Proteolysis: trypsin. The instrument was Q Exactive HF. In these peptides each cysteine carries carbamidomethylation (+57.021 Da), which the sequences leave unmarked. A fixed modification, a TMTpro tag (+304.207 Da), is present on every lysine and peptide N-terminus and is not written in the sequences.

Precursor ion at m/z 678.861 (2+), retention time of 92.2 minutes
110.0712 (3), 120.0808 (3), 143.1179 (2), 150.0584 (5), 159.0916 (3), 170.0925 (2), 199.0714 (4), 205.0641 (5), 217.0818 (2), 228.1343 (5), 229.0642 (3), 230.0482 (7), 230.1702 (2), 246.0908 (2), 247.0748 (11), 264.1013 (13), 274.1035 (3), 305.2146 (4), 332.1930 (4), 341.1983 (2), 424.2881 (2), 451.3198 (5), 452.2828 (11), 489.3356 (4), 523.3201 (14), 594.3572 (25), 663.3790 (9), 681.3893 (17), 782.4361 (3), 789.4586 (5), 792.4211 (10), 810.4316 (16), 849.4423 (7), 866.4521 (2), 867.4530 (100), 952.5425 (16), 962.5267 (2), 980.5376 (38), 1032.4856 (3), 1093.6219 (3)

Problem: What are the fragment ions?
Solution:
150.0584 y1 +M
264.1013 y2 +N
452.2828 b1 +F
523.3201 b2 +A
594.3572 b3 +A
681.3893 b4 +S
810.4316 b5 +E
867.4530 b6 +G
980.5376 b7 +L
1093.6219 b8 +I
246.0908 y2-H2O
247.0748 y2-NH3
663.3790 b4-H2O
792.4211 b5-H2O
849.4423 b6-H2O
962.5267 b7-H2O
424.2881 a1
782.4361 a5
952.5425 a7
199.0714 int. SE-H2O
217.0818 int. SE
228.1343 int. IN
274.1035 int. SEG
120.0808 F immonium
305.2146 cleaved tag

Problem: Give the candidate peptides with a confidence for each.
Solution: FAASEGLINM (confidence 0.99)